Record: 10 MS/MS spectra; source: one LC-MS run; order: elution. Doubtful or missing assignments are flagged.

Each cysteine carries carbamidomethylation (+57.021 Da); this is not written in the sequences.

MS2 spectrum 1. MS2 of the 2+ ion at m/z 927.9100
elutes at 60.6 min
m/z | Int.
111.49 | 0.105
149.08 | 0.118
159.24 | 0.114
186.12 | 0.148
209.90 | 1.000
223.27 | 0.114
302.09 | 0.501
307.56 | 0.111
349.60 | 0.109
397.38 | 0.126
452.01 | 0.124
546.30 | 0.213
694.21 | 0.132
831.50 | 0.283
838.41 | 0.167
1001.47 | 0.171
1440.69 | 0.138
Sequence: YSSTTDAQYYEGLSNR
Confidence: uncertain, 60%
Peak assignments: 546.30 y(5)+, 838.41 y(7)+, 1001.47 y(8)+

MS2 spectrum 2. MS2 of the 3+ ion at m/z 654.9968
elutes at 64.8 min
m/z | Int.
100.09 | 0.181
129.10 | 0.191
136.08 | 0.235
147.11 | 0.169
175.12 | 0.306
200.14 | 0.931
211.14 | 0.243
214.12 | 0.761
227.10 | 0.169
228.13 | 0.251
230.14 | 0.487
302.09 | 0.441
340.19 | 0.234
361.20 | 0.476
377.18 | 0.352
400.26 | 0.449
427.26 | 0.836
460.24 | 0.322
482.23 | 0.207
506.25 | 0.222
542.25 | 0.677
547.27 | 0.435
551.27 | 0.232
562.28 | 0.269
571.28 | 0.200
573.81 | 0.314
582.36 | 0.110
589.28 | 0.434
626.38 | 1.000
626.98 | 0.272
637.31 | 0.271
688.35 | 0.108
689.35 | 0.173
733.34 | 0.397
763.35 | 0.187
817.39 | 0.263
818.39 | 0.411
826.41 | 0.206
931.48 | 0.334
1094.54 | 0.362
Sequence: no peptide assigned

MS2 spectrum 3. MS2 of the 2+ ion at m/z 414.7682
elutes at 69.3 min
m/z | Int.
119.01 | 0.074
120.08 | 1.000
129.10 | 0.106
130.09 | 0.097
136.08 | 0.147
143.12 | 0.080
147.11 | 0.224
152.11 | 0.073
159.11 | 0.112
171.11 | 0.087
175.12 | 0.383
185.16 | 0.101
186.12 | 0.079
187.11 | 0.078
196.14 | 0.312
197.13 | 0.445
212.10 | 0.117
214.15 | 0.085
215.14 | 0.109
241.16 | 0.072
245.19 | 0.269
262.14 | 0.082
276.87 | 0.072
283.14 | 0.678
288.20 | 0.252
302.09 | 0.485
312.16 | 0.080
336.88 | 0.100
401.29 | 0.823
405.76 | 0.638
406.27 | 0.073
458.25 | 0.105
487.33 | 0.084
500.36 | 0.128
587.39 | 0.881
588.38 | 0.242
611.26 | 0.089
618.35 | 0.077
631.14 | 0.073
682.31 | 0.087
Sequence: QLSVLLR
Confidence: probable, 90%
Peak assignments: 175.12 y(1)+, 288.20 y(2)+, 401.29 y(3)+, 500.36 y(4)+, 587.39 y(5)+, 312.16 b(3)-NH3+, 214.15 a(2)+, 405.76 parent-H2O++

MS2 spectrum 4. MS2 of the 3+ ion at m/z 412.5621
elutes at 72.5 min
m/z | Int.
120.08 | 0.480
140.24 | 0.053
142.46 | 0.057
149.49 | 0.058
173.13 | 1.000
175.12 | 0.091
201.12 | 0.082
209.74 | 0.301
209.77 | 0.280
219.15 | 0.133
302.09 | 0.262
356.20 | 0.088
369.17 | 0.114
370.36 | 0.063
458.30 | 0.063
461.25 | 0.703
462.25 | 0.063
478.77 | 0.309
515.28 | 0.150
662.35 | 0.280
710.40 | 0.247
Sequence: KGITDFLAQSR
Confidence: favoured, 80%
Peak assignments: 175.12 y(1)+, 461.25 y(4)+, 515.28 b(5)+, 662.35 b(6)+, 478.77 b(9)-H2O++, 120.08 F immonium

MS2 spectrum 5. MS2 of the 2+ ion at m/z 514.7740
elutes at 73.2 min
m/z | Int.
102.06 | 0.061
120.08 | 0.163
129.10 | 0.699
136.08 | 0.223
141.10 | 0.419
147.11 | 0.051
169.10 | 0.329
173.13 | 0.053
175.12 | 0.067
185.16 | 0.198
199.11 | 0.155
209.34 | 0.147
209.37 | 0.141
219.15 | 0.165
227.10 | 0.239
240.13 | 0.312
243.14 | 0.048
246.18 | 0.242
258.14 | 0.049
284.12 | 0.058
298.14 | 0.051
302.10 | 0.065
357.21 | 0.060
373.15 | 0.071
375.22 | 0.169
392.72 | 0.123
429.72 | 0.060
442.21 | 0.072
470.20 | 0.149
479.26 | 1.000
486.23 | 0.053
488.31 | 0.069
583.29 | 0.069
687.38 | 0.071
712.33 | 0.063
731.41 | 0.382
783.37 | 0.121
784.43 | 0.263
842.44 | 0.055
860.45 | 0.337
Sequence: KSFQYEVK
Confidence: uncertain, 50%
Peak assignments: 147.11 y(1)+, 246.18 y(2)+, 375.22 y(3)+, 783.37 b(6)+, 129.10 y(1)-H2O+, 357.21 y(3)-H2O+, 442.21 y(7)-NH3++, 199.11 b(2)-NH3+, 102.06 E immonium, 120.08 F immonium, 136.08 Y immonium

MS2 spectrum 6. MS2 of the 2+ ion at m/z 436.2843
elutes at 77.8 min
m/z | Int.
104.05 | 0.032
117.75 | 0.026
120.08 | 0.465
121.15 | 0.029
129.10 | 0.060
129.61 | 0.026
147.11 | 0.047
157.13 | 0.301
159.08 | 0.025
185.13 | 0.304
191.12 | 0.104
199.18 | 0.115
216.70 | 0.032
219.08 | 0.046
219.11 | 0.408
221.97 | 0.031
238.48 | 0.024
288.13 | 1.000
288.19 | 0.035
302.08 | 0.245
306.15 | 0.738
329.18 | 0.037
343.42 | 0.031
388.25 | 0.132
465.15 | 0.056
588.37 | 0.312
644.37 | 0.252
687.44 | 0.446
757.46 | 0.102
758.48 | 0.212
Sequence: LAVSLAGLK
Confidence: probable, 95%
Peak assignments: 147.11 y(1)+, 388.25 y(4)+, 588.37 y(6)+, 687.44 y(7)+, 758.48 y(8)+, 185.13 b(2)+, 129.10 y(1)-H2O+, 157.13 a(2)+, 329.18 int(SLAG)

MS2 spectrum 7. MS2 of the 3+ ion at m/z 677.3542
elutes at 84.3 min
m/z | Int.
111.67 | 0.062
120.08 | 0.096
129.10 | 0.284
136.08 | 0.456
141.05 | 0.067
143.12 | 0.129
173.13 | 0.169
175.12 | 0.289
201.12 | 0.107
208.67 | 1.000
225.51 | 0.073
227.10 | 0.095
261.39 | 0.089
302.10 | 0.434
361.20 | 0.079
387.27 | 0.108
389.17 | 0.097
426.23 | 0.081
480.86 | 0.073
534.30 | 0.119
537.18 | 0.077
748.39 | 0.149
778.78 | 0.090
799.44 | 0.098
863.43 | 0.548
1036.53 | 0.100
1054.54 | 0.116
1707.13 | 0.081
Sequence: ETLKPEPTTGIDDVM[Oxidation]VLR
Confidence: probable, 90%
Peak assignments: 175.12 y(1)+, 387.27 y(3)+, 534.30 y(4)+, 863.43 y(7)+, 1054.54 b(10)+, 1036.53 b(10)-H2O+

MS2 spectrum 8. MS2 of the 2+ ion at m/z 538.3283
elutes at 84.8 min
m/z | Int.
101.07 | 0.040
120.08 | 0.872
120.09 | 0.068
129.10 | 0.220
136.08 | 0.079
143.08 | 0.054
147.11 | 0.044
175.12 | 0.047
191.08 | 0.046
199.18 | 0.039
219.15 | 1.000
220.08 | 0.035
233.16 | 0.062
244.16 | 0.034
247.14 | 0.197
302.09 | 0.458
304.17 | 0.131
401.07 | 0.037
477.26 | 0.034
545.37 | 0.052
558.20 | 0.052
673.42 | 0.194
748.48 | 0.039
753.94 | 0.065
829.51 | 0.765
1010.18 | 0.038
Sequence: unidentified

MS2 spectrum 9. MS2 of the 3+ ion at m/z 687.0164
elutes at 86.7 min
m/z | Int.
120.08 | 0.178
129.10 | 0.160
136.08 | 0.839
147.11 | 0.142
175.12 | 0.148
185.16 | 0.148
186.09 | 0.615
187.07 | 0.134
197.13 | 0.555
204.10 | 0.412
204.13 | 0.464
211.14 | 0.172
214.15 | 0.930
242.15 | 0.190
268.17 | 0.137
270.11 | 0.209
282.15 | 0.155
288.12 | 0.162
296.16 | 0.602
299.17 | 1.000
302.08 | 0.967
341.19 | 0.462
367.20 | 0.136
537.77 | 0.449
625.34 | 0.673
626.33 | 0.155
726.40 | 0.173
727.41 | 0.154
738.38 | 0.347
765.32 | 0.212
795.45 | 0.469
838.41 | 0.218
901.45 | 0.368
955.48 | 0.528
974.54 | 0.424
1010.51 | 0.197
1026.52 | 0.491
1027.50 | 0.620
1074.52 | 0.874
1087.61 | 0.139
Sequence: not identified

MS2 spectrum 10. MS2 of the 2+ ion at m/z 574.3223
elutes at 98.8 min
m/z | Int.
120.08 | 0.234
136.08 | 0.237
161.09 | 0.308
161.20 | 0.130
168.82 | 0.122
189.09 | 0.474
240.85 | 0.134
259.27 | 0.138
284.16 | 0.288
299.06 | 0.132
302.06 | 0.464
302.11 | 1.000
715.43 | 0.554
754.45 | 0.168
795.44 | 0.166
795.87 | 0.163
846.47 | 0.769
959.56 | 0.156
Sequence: TSLMNLIEVK
Confidence: probable, 90%
Peak assignments: 715.43 y(6)+, 846.47 y(7)+, 959.56 y(8)+, 189.09 b(2)+, 284.16 b(3)-H2O+, 161.09 a(2)+

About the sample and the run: Sample details: organism: Liquorilactobacillus hordei; strain: TMW 1.1822; material: whole culture cells; treatment: none (single culture); time: 10 hour; medium: water kefir medium. Digestion of the proteins employed trypsin. The mass spectrometer used was Q Exactive HF, with HCD as the fragmentation method.